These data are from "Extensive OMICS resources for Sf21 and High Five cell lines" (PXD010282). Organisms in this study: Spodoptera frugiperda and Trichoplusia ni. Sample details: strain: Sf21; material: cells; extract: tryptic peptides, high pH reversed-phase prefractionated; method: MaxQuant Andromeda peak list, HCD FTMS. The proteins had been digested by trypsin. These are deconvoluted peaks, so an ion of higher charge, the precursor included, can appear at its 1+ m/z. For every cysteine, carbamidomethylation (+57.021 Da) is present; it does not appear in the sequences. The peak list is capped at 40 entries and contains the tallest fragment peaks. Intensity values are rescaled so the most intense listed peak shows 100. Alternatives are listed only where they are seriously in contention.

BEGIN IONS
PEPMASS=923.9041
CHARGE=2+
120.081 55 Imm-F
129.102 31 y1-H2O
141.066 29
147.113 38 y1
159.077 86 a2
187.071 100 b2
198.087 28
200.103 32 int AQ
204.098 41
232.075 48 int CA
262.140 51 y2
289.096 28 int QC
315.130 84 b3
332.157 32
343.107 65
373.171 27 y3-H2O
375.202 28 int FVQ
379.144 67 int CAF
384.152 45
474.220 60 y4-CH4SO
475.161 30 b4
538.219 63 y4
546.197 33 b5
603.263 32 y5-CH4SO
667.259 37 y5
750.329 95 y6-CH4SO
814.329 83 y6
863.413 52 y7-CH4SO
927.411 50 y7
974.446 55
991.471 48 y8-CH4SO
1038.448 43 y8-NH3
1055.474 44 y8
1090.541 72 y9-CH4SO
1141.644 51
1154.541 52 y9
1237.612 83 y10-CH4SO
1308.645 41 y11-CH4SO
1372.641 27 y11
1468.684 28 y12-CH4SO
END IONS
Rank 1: DAQCAFVQIFEM(+15.99)EDK
ID confidence: very strong, 99%
PTMs: oxidation on M12 | Calculated monoisotopic mass: 1845.7913 Da | Matched intensity: 83% | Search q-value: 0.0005 | Neutral mass: 1845.794 Da | Order not shown by the fragments: D1-A2, M12-E13